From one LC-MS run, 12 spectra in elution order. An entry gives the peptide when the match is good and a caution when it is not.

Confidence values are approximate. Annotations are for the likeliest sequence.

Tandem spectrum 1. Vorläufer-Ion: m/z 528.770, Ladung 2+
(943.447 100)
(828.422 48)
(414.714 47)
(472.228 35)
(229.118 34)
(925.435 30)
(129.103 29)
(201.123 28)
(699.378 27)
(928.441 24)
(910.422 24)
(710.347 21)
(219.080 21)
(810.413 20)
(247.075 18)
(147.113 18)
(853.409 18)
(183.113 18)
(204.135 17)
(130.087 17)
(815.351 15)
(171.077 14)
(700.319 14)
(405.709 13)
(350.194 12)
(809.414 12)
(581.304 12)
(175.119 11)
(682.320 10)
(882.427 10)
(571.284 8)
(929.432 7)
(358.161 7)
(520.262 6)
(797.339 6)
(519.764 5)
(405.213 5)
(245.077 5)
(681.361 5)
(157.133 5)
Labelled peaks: 129.103 is y_1-H2O, 130.087 is y_1-NH3, 147.113 is y_1, 201.123 is a_2, 204.135 is y_2, 229.118 is b_2, 245.077 is internal DE, 350.194 is y_6++, 358.161 is b_3, 405.709 is y_7-H2O++, 414.714 is y_7++, 472.228 is y_8++, 519.764 is precursor-H2O++, 520.262 is precursor-NH3++, 699.378 is y_6, 810.413 is y_7-H2O, 828.422 is y_7, 853.409 is b_7, 882.427 is a_8, 910.422 is b_8, 925.435 is y_8-H2O, 943.447 is y_8
Sequences that fit:
- LDELRD[-18.0106]EGK	65%
- LDELRDE[-18.0106]GK	20%

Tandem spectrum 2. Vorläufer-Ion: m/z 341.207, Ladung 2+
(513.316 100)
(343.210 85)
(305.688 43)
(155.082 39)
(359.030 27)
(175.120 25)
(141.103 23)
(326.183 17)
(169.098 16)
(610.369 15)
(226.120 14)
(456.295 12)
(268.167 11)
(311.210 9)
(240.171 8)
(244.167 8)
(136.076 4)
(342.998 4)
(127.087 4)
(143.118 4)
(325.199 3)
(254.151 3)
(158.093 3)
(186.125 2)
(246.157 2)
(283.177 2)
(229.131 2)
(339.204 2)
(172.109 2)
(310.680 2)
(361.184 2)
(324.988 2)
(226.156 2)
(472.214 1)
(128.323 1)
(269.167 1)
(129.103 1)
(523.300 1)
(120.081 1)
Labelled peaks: 127.087 is a_2, 141.103 is internal PA-CO, 155.082 is b_2, 158.093 is y_1-NH3, 169.098 is internal PA, 175.120 is y_1, 226.120 is b_3, 229.131 is y_2-NH3, 246.157 is y_2, 268.167 is internal T[-18.0106]AL, 305.688 is y_6++, 311.210 is a_4, 325.199 is y_3-H2O, 326.183 is y_3-NH3, 339.204 is b_4, 343.210 is y_3, 456.295 is y_4, 610.369 is y_6
Sequences that fit:
- AT[-18.0106]ALPAR	90%

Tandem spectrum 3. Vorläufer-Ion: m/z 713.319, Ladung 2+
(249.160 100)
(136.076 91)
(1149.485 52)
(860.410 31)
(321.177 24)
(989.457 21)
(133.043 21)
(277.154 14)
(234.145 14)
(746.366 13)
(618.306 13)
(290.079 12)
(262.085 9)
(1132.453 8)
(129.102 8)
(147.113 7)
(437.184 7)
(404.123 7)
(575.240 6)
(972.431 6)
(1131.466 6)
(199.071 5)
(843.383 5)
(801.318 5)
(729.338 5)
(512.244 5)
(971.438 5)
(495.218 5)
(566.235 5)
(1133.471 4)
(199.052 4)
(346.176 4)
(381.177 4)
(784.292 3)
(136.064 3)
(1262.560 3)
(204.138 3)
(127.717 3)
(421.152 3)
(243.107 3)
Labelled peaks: 129.102 is y_1-H2O, 133.043 is imm C(cam), 136.076 is imm Y, 147.113 is y_1, 234.145 is y_2, 243.107 is internal NQ, 249.160 is a_2, 262.085 is internal C[+57.0215]E-CO, 277.154 is b_2, 290.079 is internal C[+57.0215]E, 321.177 is y_3, 404.123 is internal C[+57.0215]EN, 437.184 is b_3, 575.240 is y_10++, 618.306 is y_6, 729.338 is y_7-NH3, 746.366 is y_7, 843.383 is y_8-NH3, 860.410 is y_8, 971.438 is y_9-H2O, 972.431 is y_9-NH3, 989.457 is y_9, 1131.466 is y_10-H2O, 1132.453 is y_10-NH3, 1149.485 is y_10, 1262.560 is y_11
Sequences that fit:
- YIC[+57.0215]ENQD[-18.0106]SISSK	65%
- YIC[+57.0215]ENQDS[-18.0106]ISSK	25%

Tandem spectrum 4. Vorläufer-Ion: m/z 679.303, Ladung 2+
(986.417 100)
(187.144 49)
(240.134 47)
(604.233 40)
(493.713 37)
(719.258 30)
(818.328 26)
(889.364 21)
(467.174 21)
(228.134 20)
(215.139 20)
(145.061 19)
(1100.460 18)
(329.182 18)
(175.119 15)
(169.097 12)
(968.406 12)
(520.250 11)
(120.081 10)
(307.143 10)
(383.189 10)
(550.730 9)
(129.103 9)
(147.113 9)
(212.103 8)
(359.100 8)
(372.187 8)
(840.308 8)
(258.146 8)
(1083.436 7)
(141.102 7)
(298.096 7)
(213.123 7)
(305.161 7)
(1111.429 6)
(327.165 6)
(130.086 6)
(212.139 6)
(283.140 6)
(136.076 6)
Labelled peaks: 129.103 is y_1-H2O, 130.086 is y_1-NH3, 141.102 is internal PA-CO, 145.061 is b_1, 147.113 is y_1, 169.097 is internal PA, 212.103 is internal NP, 228.134 is internal IN, 240.134 is b_2-H2O, 258.146 is b_2, 283.140 is internal NPA, 298.096 is internal HC[+57.0215], 307.143 is y_2, 372.187 is b_3, 383.189 is internal PAVD, 467.174 is y_3, 493.713 is y_8++, 520.250 is internal PAVDH, 550.730 is y_9++, 604.233 is y_4, 719.258 is y_5, 818.328 is y_6, 889.364 is y_7, 968.406 is y_8-H2O, 986.417 is y_8, 1083.436 is y_9-NH3, 1100.460 is y_9
Sequences that fit:
- [+43.0058]-TINPAVDHC[+57.0215]C[+57.0215]K	90%

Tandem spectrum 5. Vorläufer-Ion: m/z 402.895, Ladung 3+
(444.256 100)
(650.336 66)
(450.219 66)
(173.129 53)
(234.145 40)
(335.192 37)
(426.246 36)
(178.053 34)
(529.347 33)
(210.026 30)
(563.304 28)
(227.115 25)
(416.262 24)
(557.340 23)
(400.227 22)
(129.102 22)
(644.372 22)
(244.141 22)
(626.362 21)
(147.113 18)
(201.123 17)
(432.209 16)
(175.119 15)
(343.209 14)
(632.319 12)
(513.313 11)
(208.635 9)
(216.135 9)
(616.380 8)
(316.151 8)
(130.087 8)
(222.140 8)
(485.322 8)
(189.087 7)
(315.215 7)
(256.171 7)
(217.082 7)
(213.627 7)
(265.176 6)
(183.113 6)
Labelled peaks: nothing assigned
Sequences that fit: unidentified

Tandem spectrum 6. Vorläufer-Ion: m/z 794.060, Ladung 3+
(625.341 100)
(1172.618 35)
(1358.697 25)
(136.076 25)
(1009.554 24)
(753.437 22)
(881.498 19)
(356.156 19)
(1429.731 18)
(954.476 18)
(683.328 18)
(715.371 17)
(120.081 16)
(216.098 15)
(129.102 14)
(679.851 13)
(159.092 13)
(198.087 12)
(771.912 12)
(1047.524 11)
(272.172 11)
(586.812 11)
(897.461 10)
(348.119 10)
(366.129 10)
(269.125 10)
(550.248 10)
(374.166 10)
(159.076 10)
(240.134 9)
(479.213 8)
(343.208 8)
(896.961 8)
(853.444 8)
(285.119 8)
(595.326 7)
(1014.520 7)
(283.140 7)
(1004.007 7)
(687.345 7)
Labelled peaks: 136.076 is imm Y, 159.076 is b_2, 159.092 is imm W, 198.087 is internal SQ-H2O, 216.098 is internal SQ, 269.125 is b_3-H2O, 272.172 is y_2, 283.140 is internal PGQ, 343.208 is y_3, 348.119 is internal S[+27.9949]SY-H2O, 356.156 is b_4-H2O, 366.129 is internal S[+27.9949]SY, 374.166 is b_4, 479.213 is internal S[+27.9949]SYL, 586.812 is y_10++, 625.341 is y_6, 679.851 is y_11++, 715.371 is y_12++, 753.437 is y_7, 771.912 is y_13++, 853.444 is y_14++, 881.498 is y_8, 896.961 is y_15++, 897.461 is y_15++ isotope, 954.476 is y_16++, 1004.007 is y_17++, 1009.554 is y_9, 1047.524 is y_18++, 1172.618 is y_10, 1358.697 is y_11, 1429.731 is y_12
Sequences that fit:
- ASQSVS[+27.9949]SYLAWYQQKPGQAPR	85%

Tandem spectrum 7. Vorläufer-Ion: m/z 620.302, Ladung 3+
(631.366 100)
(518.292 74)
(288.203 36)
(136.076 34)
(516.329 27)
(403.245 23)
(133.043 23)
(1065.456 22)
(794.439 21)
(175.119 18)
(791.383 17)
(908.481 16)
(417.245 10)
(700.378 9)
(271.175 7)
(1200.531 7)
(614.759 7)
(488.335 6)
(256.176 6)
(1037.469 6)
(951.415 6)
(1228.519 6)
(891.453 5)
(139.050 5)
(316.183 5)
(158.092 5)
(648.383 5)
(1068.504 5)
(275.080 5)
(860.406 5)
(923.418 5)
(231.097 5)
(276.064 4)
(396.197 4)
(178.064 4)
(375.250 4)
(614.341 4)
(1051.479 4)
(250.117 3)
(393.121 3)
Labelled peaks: 133.043 is imm C(cam), 136.076 is imm Y, 158.092 is y_1-NH3, 175.119 is y_1, 231.097 is internal TE, 271.175 is y_2-NH3, 275.080 is internal C[+57.0215]N, 276.064 is internal DC[+57.0215], 288.203 is y_2, 396.197 is b_6++, 417.245 is y_3, 518.292 is y_4, 614.341 is y_5-NH3, 614.759 is b_9++, 631.366 is y_5, 791.383 is b_6, 794.439 is y_6, 891.453 is y_7-NH3, 908.481 is y_7, 951.415 is b_7, 1051.479 is y_8-NH3, 1065.456 is b_8, 1068.504 is y_8, 1228.519 is b_9
Sequences that fit:
- [+27.9949]-KVFLDC[+57.0215]C[+57.0215]NYITELR	85%

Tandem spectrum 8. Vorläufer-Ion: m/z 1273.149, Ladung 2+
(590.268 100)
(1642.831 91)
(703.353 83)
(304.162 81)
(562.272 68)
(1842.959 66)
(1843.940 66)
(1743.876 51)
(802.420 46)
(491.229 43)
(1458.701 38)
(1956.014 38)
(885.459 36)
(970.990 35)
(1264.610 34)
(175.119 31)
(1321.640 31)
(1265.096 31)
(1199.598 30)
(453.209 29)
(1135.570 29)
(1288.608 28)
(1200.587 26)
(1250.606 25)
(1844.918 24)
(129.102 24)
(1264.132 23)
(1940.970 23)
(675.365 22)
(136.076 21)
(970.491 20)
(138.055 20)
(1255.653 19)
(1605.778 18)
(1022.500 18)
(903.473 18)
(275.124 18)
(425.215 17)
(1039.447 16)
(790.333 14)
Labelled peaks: 175.119 is y_1, 275.124 is internal HH, 304.162 is y_2, 425.215 is a_4, 453.209 is b_4, 562.272 is a_5, 590.268 is b_5, 703.353 is b_6, 790.333 is y_7, 802.420 is b_7, 885.459 is b_8-H2O, 903.473 is b_8, 1264.132 is precursor-H2O++, 1642.831 is y_15, 1743.876 is y_16, 1842.959 is y_17, 1956.014 is y_18
Sequences that fit:
- SLDHHIVTPLTSLVIENEAGDER	90%

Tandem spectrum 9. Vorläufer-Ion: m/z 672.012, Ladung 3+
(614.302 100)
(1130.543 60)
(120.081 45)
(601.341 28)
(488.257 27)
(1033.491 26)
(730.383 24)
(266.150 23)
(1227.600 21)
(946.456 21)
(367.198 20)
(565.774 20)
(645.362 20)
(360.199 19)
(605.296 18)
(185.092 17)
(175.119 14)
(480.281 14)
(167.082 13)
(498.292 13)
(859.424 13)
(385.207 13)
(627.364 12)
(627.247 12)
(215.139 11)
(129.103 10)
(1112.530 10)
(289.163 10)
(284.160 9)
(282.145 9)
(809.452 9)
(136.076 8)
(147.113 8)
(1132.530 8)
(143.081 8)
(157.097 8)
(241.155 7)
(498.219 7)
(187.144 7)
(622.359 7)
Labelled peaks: nothing assigned
Sequences that fit: no confident match

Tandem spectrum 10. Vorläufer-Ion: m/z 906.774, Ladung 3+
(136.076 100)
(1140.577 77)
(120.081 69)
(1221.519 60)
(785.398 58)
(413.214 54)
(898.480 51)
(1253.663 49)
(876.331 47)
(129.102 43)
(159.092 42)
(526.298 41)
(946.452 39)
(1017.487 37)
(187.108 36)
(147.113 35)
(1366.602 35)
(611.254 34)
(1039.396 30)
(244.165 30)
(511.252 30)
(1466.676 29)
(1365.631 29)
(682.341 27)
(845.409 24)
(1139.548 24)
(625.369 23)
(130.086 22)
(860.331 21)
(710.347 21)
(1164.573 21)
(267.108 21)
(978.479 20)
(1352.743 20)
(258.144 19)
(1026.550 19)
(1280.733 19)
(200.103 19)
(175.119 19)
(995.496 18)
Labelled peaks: 129.102 is y_1-H2O, 130.086 is y_1-NH3, 136.076 is imm Y, 147.113 is y_1, 258.144 is y_2-H2O, 267.108 is internal HE, 413.214 is y_3, 526.298 is y_4, 625.369 is y_5, 785.398 is y_6, 876.331 is b_7, 898.480 is y_7, 1026.550 is y_8, 1039.396 is b_8, 1140.577 is y_9, 1253.663 is y_10, 1352.743 is y_11
Sequences that fit:
- RM[+15.9949]PC[+57.0215]AEDYLS[+27.9949]VVLNQLC[+57.0215]VLHEK	70%
- RMP[+15.9949]C[+57.0215]AEDYLS[+27.9949]VVLNQLC[+57.0215]VLHEK	10%

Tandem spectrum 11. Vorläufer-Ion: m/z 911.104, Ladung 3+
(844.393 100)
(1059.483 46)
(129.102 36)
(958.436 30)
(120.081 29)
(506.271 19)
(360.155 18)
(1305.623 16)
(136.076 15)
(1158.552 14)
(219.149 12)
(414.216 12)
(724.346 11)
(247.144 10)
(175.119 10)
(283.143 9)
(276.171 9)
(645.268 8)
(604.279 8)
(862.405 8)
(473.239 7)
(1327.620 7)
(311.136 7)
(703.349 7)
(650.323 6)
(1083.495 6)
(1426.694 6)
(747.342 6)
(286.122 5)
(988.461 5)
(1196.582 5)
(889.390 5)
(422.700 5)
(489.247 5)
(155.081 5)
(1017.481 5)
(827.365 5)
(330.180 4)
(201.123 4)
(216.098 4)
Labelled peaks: 120.081 is imm F, 136.076 is imm Y, 155.081 is internal PG, 175.119 is y_1, 201.123 is internal VT, 216.098 is internal TN, 219.149 is internal VF-CO, 247.144 is internal VF, 276.171 is internal FK, 283.143 is a_2, 286.122 is internal PGM, 311.136 is b_2, 360.155 is internal PFD, 414.216 is internal KPGM, 422.700 is y_8++, 473.239 is internal PFDL, 489.247 is y_4-NH3, 506.271 is y_4, 604.279 is internal PFDLM, 645.268 is internal PGMPFD, 650.323 is y_6, 703.349 is internal PFDLMV, 724.346 is b_6, 747.342 is y_7, 827.365 is y_8-NH3, 844.393 is y_8, 958.436 is y_9, 1059.483 is y_10, 1083.495 is b_9, 1158.552 is y_11, 1196.582 is b_10, 1305.623 is y_12, 1327.620 is b_11, 1426.694 is b_12
Sequences that fit:
- YFKPGMPFDLMVFVTNPD[-18.0106]GSPAYR	90%

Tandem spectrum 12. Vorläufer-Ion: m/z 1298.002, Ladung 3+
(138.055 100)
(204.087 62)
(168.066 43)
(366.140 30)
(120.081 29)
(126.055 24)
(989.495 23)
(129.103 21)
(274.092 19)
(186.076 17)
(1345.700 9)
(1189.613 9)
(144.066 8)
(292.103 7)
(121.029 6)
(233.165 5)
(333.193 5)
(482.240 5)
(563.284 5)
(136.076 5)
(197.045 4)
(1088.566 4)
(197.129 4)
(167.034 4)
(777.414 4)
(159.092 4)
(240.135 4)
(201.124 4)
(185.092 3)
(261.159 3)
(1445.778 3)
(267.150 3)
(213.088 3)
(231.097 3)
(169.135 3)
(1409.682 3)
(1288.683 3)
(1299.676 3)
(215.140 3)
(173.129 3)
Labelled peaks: 120.081 is imm F, 129.103 is y_1-H2O, 136.076 is imm Y, 159.092 is imm W, 333.193 is y_2, 482.240 is b_3, 563.284 is y_4, 777.414 is y_6, 989.495 is y_8, 1088.566 is y_9, 1189.613 is y_10, 1288.683 is y_11, 1345.700 is y_12
Sequences that fit:
- K[+43.0058]YFPETWIWDLVVVNSAGVAEVGVTVPDTITEWK	35%

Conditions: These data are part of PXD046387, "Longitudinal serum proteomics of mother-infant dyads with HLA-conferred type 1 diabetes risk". The sample is from Homo sapiens. The digesting enzyme was trypsin. Acquisition: HCD on Q Exactive HF.